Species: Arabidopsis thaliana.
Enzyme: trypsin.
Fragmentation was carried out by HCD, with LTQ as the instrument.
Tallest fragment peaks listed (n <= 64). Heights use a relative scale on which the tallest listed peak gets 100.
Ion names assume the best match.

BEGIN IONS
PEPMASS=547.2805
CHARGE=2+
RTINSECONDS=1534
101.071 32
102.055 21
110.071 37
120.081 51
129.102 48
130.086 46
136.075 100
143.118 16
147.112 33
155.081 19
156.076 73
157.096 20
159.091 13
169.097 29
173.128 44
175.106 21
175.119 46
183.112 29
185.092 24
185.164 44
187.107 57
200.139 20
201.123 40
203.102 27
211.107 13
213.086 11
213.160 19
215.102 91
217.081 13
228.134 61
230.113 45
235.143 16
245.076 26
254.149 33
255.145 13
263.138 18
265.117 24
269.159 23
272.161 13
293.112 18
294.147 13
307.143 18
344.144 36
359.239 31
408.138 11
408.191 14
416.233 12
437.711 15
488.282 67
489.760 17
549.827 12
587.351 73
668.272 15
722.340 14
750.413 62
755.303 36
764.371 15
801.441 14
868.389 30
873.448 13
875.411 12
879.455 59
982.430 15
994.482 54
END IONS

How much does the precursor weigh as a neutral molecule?
Multiplying (m/z − 1.00728) by 2 gives a neutral mass of 1092.546 Da.

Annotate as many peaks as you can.
ion	m/z
y1	175.119
y3	359.239
y4	488.282
y5	587.351
y6	750.413
y7	879.455
y8	994.482
b2	215.102
b3	344.144
a2	187.107
int. DEY	408.138
Imm-E	102.055
Imm-Y	136.075

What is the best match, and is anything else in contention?
VDEYVEALR
Reliability: very high